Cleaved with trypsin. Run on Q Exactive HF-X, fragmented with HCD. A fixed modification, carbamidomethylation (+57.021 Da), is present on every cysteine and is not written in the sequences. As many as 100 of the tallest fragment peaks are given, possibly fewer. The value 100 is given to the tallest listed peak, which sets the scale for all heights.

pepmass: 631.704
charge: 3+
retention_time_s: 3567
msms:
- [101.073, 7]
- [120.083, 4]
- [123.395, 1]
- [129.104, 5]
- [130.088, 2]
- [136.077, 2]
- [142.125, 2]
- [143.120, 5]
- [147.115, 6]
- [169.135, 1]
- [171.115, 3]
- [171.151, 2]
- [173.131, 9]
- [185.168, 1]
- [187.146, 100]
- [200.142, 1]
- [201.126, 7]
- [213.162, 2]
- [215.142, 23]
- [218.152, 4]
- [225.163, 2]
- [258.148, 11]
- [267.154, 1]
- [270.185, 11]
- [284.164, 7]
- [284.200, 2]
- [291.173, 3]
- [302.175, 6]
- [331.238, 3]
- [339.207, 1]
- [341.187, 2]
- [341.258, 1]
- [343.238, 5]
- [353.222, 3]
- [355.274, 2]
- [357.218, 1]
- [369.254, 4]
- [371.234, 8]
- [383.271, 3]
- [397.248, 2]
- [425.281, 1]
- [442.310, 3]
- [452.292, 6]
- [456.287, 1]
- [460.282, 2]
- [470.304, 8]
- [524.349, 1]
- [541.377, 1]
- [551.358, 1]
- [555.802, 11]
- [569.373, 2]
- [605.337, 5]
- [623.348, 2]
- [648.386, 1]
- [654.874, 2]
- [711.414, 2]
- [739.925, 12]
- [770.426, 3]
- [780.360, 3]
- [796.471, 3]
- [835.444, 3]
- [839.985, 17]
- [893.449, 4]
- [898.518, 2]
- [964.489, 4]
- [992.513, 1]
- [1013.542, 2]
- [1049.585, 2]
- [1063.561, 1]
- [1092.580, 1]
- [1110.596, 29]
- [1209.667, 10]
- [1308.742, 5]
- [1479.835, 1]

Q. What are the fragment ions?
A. y1 (147.115), y2 (218.152), y3 (331.238), y4 (460.282), y5 (623.348), y7 (898.518), y8 (1013.542), y9 (1110.596), y9²⁺ (555.802), y10 (1209.667), y10²⁺ (605.337), y11 (1308.742), y11²⁺ (654.874), y12²⁺ (711.414), y13²⁺ (739.925), y14²⁺ (796.471), y15²⁺ (839.985), b2 (215.142), b3 (302.175), y1-H2O (129.104), y1-NH3 (130.088), y2-H2O (200.142), y2-NH3 (201.126), y9-H2O (1092.580), b3-H2O (284.164), b4-H2O (397.248), a2 (187.146), int LG-CO (143.120), int LG (171.115), int LV-CO (185.168), int LV (213.162), int SLG (258.148), int GLV (270.185), int LGL (284.200), int PDK (341.187), int GLVV (369.254), int LSLG (371.234), int LGLV (383.271), imm. F (120.083), imm. Y (136.077)

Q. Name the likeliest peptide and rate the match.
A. {"TLSLGLVVPDKFYELAK": "99%"}

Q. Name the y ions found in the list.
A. y1, y2, y3, y4, y5, y7, y8, y9, y10, y11, y12, y13, y14 and y15.

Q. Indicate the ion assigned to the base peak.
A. What appears at m/z 187.146 is a2, namely the first 2 residues (TL), charge 1+, minus CO.